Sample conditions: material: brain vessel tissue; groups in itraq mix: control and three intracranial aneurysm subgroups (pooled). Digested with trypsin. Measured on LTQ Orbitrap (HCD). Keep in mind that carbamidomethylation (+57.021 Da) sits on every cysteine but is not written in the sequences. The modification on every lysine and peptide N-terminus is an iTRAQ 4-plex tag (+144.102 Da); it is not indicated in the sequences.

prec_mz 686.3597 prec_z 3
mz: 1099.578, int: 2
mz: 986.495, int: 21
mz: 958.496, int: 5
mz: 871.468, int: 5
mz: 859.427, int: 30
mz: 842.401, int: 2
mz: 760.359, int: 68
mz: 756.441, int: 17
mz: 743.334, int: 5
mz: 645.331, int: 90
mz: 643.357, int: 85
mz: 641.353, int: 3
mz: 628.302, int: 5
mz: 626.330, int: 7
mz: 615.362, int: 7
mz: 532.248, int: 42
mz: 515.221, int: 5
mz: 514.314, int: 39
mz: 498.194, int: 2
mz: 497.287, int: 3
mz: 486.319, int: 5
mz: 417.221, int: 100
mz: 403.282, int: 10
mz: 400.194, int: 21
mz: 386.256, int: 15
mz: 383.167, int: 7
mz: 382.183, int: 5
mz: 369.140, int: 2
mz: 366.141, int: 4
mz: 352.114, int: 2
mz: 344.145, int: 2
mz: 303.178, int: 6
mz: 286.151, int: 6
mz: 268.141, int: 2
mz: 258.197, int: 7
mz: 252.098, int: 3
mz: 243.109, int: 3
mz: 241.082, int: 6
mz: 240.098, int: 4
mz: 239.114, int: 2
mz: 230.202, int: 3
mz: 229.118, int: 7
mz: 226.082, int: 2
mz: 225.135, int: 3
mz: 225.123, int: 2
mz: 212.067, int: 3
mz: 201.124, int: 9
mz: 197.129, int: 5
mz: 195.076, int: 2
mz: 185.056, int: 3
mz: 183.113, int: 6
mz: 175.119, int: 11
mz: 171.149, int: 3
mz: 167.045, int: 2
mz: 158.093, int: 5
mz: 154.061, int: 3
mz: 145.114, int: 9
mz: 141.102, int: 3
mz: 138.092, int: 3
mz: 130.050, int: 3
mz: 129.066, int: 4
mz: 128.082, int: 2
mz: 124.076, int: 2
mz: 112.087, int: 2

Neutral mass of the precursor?
Result 2056.057 Da; calc: (m/z − 1.00728) × 3.

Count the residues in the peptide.
Residue count: 16.

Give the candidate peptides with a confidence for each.
LQQELDDLVVDLDNQR, probability 0.99

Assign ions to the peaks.
- y1, 175.119
- y2, 303.178
- y3, 417.221
- y4, 532.248
- y5, 645.331
- y6, 760.359
- y7, 859.427
- y8, 958.496
- b1, 258.197
- b2, 386.256
- b3, 514.314
- b4, 643.357
- b5, 756.441
- b6, 871.468
- b7, 986.495
- b8, 1099.578
- y1-NH3, 158.093
- y2-NH3, 286.151
- y3-NH3, 400.194
- y4-NH3, 515.221
- y5-NH3, 628.302
- y6-NH3, 743.334
- y7-NH3, 842.401
- b3-NH3, 497.287
- b4-NH3, 626.330
- a1, 230.202
- a3, 486.319
- a4, 615.362
- LD-CO internal, 201.124
- LD internal, 229.118
- NQ internal, 243.109
- LDD internal, 344.145
- immonium R-NH3, 112.087